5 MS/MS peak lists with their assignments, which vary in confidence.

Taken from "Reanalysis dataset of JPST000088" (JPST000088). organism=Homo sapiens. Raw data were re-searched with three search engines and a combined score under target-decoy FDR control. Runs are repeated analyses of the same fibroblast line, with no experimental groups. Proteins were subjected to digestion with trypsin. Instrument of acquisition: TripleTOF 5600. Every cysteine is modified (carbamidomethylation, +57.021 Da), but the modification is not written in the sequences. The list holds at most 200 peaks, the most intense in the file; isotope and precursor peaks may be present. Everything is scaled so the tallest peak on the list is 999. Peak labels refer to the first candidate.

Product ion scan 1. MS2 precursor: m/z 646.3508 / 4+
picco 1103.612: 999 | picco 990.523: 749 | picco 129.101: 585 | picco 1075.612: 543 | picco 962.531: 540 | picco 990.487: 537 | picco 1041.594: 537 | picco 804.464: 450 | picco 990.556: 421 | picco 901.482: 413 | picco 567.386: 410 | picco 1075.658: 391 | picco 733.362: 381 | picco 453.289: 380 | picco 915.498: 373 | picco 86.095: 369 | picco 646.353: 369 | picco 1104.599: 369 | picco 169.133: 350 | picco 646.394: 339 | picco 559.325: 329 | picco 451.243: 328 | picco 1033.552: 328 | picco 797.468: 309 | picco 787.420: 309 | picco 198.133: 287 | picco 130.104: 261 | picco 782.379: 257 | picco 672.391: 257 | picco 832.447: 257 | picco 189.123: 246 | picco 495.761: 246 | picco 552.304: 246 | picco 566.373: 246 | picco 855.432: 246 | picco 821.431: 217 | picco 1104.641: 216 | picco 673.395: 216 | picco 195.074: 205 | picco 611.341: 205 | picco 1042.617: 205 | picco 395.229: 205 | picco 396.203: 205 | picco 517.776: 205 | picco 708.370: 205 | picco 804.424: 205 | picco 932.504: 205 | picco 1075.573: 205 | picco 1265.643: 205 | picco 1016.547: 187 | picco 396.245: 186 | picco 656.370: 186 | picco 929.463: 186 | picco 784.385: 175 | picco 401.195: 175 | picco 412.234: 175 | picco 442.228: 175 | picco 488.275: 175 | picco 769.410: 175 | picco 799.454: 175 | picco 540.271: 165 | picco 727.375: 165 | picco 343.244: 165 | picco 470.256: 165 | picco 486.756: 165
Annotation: none made
Proposed peptide: no peptide assigned

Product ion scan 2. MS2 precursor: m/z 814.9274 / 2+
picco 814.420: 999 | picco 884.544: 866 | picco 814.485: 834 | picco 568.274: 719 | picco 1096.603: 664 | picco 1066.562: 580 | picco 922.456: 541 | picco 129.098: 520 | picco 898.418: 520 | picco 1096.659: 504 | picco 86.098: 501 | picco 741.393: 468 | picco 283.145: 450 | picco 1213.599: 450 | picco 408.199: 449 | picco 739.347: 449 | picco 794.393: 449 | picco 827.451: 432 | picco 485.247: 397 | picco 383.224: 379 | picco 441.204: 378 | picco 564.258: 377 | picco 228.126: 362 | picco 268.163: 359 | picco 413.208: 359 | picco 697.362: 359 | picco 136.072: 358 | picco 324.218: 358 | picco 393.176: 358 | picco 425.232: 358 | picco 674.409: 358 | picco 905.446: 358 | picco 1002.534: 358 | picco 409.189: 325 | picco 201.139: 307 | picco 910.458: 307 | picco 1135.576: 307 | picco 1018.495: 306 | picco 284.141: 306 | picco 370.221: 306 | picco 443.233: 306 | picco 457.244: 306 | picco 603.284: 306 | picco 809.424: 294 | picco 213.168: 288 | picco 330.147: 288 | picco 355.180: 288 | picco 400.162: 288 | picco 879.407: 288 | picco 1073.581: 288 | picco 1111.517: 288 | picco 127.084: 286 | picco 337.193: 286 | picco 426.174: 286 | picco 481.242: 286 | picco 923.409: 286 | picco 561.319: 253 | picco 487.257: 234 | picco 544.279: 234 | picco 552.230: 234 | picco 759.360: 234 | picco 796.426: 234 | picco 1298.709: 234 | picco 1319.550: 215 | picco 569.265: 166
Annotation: none made
Proposed peptide: unidentified

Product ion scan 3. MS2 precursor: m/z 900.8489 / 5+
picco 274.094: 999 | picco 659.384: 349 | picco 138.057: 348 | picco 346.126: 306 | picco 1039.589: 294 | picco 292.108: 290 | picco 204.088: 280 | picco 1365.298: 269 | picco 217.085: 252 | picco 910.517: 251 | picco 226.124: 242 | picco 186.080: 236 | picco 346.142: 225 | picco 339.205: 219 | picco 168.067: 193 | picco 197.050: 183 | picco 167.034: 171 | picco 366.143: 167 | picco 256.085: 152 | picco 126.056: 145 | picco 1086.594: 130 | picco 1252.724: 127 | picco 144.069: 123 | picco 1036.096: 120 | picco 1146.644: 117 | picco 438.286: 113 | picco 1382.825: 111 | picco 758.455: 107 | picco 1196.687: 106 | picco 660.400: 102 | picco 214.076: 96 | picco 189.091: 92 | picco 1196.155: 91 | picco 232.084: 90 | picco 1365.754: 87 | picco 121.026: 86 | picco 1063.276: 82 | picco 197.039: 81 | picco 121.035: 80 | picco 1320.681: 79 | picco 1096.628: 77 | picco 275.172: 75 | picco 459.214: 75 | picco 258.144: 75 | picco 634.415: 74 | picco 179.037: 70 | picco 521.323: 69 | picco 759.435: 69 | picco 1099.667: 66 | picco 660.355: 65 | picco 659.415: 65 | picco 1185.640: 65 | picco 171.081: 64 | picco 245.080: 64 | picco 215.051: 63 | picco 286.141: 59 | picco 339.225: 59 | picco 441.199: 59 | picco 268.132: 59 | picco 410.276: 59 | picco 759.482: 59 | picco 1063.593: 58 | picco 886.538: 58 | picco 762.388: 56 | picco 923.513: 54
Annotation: none made
Proposed peptide: none found

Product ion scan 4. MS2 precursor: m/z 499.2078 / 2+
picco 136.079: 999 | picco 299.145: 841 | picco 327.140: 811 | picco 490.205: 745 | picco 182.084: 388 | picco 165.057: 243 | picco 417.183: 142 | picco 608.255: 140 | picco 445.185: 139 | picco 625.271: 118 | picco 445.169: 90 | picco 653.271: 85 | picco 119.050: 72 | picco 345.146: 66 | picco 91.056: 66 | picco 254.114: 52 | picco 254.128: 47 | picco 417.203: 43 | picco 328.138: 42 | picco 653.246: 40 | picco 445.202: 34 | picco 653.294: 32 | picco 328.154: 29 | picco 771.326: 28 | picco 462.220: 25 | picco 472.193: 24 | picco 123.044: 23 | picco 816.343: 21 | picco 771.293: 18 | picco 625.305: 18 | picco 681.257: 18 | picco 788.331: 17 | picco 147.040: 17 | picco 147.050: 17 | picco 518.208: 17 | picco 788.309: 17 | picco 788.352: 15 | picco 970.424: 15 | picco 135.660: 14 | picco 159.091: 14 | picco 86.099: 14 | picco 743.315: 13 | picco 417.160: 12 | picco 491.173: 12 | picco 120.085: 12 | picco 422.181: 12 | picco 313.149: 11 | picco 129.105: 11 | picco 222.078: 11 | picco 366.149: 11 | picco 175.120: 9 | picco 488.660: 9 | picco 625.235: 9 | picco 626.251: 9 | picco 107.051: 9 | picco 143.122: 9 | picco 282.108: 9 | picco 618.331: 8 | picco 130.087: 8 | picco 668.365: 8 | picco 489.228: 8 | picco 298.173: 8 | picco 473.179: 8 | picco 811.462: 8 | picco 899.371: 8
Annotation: none made
Proposed peptide: no peptide assigned

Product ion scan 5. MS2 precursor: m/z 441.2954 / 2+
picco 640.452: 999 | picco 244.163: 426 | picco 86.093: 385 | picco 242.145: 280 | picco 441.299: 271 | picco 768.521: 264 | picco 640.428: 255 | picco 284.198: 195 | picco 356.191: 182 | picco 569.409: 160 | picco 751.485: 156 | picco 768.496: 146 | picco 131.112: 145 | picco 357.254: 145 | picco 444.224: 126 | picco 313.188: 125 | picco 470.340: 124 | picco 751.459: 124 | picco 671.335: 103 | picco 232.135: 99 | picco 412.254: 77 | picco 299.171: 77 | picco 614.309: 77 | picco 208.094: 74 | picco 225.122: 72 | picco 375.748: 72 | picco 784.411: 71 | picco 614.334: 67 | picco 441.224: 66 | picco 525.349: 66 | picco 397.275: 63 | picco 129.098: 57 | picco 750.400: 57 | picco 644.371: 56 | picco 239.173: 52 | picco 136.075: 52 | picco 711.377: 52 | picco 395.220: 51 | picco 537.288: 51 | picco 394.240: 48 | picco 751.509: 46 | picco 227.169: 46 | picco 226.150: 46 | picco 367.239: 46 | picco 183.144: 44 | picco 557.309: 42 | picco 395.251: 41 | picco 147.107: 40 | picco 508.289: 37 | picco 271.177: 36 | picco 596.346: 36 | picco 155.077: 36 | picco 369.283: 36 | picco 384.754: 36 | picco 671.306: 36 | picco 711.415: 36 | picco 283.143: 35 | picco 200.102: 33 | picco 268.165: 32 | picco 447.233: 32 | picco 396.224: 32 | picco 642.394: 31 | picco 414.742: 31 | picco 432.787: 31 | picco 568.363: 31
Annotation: none made
Proposed peptide: unknown